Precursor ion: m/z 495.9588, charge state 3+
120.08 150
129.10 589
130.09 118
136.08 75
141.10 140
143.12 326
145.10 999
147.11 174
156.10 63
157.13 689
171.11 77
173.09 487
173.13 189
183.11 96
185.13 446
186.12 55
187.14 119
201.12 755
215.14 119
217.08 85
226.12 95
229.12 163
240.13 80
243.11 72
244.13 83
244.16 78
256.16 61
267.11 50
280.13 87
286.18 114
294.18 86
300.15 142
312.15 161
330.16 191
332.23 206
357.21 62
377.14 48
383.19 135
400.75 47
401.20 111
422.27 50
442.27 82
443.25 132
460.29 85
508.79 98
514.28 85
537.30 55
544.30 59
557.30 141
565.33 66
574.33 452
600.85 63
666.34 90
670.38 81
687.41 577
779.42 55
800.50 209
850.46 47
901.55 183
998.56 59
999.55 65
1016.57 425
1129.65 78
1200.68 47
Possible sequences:
1) TAIAIDTIINQK[Carbamidomethyl]K	0.90
Mods: carbamidomethylation on K12; Molecular formula: C65H116N18O21; Calculated mass: 1484.8562 Da
Annotation:
- 147.11: y1 +K
- 332.23: y2 +K[Carbamidomethyl]
- 460.29: y3 +Q
- 574.33: y4 +N
- 687.41: y5 +I
- 800.50: y6 +I
- 400.75: y6 2+
- 901.55: y7 +T
- 1016.57: y8 +D
- 508.79: y8 2+
- 1129.65: y9 +I
- 565.33: y9 2+
- 600.85: y10 2+ +A
- 173.09: b2 +TA
- 286.18: b3 +I
- 357.21: b4 +A
- 670.38: b12 2+
- 129.10: y1-H2O
- 130.09: y1-NH3
- 557.30: y4-NH3
- 442.27: y7-H2O 2+
- 998.56: y8-H2O
- 999.55: y8-NH3
- 145.10: a2
- 157.13: internal AI-CO
- 185.13: internal AI
- 187.14: internal TI-CO
- 201.12: internal ID-CO
- 215.14: internal TI
- 217.08: internal DT
- 229.12: internal ID
- 243.11: internal NQ
- 256.16: internal AIA
- 300.15: internal AID
- 312.15: internal IDT-H2O
- 330.16: internal IDT
- 401.20: internal AIDT

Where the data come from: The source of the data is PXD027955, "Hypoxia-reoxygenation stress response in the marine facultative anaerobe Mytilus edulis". The sample originates from Mytilus edulis. Proteolysis was carried out with trypsin. Instrument of acquisition: Q Exactive.